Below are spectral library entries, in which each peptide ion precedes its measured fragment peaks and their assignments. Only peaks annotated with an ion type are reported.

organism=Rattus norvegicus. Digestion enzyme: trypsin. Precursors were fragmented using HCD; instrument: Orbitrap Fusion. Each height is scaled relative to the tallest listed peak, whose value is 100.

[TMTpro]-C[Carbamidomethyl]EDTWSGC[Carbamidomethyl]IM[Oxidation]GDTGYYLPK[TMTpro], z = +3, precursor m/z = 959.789
136.076 : 7.0% (imm(Y))
159.092 : 9.1% (imm(W))
305.214 : 10.7% (tag ion)
451.319 : 24.6% (y1)
465.244 : 6.3% (b1)
548.372 : 100.0% (y2)
594.287 : 4.3% (b2)
661.456 : 10.3% (y3)
709.314 : 20.2% (b3)
792.351 : 4.7% (b4-18)
810.362 : 18.2% (b4)
824.520 : 3.6% (y4)
968.447 : 5.3% (a5)
978.432 : 2.7% (b5-18)
996.441 : 7.4% (b5)
1065.463 : 3.4% (b6-18)
1083.472 : 5.3% (b6)
1140.495 : 4.6% (b7)
1272.530 : 2.8% (a8)
1300.525 : 6.3% (b8)
Assignment confidence: confident